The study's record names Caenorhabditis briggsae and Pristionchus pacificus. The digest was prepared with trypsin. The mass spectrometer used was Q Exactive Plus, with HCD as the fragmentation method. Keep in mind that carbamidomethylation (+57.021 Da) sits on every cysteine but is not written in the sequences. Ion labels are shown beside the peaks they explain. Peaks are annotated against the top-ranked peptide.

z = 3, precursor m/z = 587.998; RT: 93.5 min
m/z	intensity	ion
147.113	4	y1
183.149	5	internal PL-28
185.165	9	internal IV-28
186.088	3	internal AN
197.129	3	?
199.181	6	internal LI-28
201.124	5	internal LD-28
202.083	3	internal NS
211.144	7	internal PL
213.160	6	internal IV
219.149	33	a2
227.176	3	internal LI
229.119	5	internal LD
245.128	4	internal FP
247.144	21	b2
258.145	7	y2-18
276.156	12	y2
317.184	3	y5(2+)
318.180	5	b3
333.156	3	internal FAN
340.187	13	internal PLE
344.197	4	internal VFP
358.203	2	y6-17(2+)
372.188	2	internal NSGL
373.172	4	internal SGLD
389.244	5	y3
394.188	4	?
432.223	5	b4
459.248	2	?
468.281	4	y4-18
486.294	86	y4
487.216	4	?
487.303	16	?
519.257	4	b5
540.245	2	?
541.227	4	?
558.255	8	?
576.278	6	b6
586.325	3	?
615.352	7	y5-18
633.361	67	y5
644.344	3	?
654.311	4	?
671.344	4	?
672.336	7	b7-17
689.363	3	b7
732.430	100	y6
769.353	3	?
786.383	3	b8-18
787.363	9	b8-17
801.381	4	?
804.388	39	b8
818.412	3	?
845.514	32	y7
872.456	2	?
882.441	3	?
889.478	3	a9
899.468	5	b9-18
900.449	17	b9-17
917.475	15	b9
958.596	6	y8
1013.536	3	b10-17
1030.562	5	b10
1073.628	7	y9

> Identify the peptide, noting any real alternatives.
VFANSGLDLIVFPLEK - 0.99

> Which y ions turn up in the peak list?
y1, y2, y3, y4, y5, y6, y7, y8 and y9.